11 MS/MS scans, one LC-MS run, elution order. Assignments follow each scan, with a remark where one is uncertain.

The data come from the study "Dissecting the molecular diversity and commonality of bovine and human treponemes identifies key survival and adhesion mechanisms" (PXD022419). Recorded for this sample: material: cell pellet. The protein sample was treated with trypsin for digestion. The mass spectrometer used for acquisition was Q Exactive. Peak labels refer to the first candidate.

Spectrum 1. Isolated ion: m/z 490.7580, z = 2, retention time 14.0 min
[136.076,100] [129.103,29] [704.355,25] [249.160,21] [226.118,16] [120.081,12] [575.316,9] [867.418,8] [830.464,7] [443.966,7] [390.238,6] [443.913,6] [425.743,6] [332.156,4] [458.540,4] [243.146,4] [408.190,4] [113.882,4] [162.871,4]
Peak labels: 136.076 is Imm-Y, 129.103 is y1-H2O, 704.355 is y6, 249.160 is a2, 575.316 is y5, 867.418 is y7, 390.238 is y3, 243.146 is int. NK
Sequences that fit:
  LYEANKDK: 90%
Chemical formula: C43H69N11O15
Share of listed intensity explained: 73%
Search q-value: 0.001
Order taken from the database: A4-N5, K6-K8

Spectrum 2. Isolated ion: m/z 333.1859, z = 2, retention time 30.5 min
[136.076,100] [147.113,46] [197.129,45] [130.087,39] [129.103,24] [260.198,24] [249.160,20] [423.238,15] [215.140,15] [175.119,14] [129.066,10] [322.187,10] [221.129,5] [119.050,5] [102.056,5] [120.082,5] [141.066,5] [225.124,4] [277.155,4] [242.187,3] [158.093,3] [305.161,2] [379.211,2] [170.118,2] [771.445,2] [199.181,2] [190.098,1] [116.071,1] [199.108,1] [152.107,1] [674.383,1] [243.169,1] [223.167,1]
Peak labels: none made
Sequences that fit: no reliable match

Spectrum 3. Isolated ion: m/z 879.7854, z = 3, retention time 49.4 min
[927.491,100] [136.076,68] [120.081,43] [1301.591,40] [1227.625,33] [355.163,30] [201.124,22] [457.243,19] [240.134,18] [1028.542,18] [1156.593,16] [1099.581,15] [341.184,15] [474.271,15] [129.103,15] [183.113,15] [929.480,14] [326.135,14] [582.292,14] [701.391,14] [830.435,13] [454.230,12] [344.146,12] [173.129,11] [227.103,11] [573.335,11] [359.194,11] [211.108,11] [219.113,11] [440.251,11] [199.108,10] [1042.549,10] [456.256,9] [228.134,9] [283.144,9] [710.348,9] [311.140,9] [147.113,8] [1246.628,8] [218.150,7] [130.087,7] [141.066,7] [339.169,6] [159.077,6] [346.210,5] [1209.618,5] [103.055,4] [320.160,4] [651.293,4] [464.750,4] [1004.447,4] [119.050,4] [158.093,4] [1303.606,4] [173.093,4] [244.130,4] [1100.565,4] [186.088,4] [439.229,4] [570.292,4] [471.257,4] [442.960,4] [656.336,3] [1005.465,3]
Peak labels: none made
Sequences that fit: unassigned
Some peaks fit a peptide that may have been co-isolated: GTVTVNNKDINAYFATPEQVQQAK [z=3] - 147.113 is y1, 159.077 is b2, 218.150 is y2, 346.210 is y3, 359.194 is b4, 573.335 is y5, 701.391 is y6, 830.435 is y7, 927.491 is y8, 1028.542 is y9, 1042.549 is b10, 1099.581 is y10, 1156.593 is b11, 1227.625 is b12

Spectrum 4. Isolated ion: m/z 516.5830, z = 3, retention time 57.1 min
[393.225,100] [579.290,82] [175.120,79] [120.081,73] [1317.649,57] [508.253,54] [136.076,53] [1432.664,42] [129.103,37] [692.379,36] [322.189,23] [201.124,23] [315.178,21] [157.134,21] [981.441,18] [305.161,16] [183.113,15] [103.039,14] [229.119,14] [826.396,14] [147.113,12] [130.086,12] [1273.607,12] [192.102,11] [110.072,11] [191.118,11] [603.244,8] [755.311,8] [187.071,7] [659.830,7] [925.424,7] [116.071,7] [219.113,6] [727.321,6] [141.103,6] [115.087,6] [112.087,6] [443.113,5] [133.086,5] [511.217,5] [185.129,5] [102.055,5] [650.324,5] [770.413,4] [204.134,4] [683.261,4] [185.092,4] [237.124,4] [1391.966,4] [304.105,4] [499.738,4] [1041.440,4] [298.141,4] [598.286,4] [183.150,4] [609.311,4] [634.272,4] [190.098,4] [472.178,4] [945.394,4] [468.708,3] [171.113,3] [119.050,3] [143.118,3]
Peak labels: none made
Sequences that fit: none found

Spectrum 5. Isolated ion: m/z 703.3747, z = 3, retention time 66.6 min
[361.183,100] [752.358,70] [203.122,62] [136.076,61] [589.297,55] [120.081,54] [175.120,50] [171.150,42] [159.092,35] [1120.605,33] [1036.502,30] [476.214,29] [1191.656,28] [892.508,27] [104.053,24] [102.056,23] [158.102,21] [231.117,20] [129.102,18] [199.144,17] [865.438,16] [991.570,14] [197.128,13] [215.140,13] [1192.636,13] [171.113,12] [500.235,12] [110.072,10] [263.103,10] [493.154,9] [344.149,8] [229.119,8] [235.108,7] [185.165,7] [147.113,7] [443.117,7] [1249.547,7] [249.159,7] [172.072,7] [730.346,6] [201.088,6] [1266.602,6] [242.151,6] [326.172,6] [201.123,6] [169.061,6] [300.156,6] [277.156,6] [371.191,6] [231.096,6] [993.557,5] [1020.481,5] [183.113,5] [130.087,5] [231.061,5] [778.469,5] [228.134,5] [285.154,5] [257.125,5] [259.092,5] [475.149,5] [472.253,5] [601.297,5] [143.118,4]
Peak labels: 120.081 is Imm-F, 171.150 is a2, 1120.605 is y9, 1191.656 is y10, 892.508 is y7, 102.056 is Imm-E, 129.102 is y1-H2O, 199.144 is b2, 991.570 is y8, 493.154 is int. DDFD, 344.149 is int. IDD, 147.113 is y1, 300.156 is int. DLA, 130.087 is y1-NH3, 778.469 is y6
Sequences that fit:
  VVIDDFDLAEVNLQSFRK: 90%
Chemical formula: C95H150N24O30
Share of listed intensity explained: 27%
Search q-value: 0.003
Order taken from the database: I3-L8, L13-R17
Probably mixed in: MVAGLEEITEGNLYIDGER [z=3] - 175.120 is y1, 231.117 is b2, 361.183 is y3, 476.214 is y4, 589.297 is y5, 730.346 is b7, 752.358 is y6, 865.438 is y7, 1036.502 is y9, 1266.602 is y11

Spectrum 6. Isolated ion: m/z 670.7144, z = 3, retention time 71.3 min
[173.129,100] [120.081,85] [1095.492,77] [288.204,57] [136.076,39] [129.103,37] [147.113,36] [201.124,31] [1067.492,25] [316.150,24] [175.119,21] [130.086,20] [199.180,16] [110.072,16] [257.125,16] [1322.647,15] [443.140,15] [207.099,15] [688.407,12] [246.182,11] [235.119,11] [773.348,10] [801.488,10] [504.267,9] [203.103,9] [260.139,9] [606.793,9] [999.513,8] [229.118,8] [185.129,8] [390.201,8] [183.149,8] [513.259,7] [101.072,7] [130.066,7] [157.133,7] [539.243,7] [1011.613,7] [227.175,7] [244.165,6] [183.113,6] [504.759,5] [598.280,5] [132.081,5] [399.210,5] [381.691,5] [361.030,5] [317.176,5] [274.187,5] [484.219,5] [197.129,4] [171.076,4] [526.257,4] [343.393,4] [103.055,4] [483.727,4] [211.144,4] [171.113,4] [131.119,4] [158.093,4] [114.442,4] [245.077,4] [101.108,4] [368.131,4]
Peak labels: 288.204 is y2, 136.076 is Imm-Y, 175.119 is y1, 199.180 is a2, 110.072 is Imm-H, 688.407 is y6, 801.488 is y7, 999.513 is b8, 1011.613 is y9, 227.175 is b2, 158.093 is y1-NH3
Sequences that fit:
  LIYNHLNMPLIALTDLR: 55%
  something else: 45%

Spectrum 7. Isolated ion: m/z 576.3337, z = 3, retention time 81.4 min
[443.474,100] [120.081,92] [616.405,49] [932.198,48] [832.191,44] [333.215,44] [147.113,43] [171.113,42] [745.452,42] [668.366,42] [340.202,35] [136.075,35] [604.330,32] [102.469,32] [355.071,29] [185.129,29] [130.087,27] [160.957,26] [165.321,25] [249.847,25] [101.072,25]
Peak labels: none made
Sequences that fit: unidentified

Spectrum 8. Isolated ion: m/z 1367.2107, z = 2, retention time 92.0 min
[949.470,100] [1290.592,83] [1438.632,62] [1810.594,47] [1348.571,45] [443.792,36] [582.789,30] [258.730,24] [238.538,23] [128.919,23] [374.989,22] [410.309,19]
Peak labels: none made
Sequences that fit: unassigned

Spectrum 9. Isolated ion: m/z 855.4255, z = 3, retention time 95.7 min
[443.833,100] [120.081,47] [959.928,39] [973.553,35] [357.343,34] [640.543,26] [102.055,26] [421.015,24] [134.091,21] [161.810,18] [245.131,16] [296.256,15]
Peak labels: none made
Sequences that fit: unidentified

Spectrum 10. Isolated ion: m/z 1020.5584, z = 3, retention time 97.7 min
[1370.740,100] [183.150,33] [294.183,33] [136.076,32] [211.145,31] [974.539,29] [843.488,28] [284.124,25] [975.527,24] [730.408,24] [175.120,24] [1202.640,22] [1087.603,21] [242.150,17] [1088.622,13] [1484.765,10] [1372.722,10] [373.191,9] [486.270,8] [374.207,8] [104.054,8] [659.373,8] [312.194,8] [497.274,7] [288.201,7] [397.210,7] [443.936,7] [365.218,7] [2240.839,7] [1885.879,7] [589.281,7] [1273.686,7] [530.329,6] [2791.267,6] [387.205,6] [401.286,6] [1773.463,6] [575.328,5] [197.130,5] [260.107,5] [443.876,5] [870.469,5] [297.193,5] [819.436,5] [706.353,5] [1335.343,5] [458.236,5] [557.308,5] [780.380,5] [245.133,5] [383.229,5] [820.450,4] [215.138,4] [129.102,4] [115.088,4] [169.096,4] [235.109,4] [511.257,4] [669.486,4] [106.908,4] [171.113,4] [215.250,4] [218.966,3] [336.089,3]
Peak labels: none made
Sequences that fit: unknown
Some peaks fit a peptide that may have been co-isolated: IGAMLSFVPIYPLTANPADIMLAEELIR [z=3] - 171.113 is b2, 175.120 is y1, 242.150 is b3, 288.201 is y2, 373.191 is b4, 401.286 is y3, 530.329 is y4, 659.373 is y5, 730.408 is y6, 843.488 is y7, 974.539 is y8, 1202.640 is y10, 1273.686 is y11, 1370.740 is y12

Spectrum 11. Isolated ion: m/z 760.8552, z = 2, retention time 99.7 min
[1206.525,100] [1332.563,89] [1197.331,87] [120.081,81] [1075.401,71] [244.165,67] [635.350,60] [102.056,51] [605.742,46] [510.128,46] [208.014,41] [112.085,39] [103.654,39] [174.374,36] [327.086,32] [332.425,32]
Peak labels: none made
Sequences that fit: unknown